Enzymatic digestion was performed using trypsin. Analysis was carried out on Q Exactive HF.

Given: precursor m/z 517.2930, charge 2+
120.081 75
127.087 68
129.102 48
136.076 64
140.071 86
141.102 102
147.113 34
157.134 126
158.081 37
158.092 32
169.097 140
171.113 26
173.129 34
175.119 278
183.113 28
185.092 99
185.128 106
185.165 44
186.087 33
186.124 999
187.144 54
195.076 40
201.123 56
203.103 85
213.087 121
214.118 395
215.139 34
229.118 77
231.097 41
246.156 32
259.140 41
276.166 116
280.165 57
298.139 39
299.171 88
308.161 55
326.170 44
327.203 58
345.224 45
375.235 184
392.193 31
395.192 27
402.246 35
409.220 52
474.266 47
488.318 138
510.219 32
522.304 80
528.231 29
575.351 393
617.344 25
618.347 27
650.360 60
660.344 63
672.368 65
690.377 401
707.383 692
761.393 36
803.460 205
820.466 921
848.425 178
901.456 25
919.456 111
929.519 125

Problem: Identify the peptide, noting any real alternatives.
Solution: NVIGQIYAR [0.99]

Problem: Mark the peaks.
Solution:
ion	m/z
y1	175.119
y2	246.156
y3	409.220
y4	522.304
y5	650.360
y6	707.383
y7	820.466
b2	214.118
b3	327.203
y1-NH3	158.092
y3-NH3	392.193
a2	186.124
internal IG	171.113
internal GQ	186.087
internal IGQ	299.171
imm. Y	136.076

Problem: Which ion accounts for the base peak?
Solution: Ion a2 is the peak at m/z 186.124: the first 2 residues (NV), charge 1+, minus CO.

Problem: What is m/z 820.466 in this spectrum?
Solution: m/z 820.466, ion y7, the last 7 residues (IGQIYAR), charge 1+.

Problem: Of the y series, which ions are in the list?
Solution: y1, y2, y3, y4, y5, y6 and y7.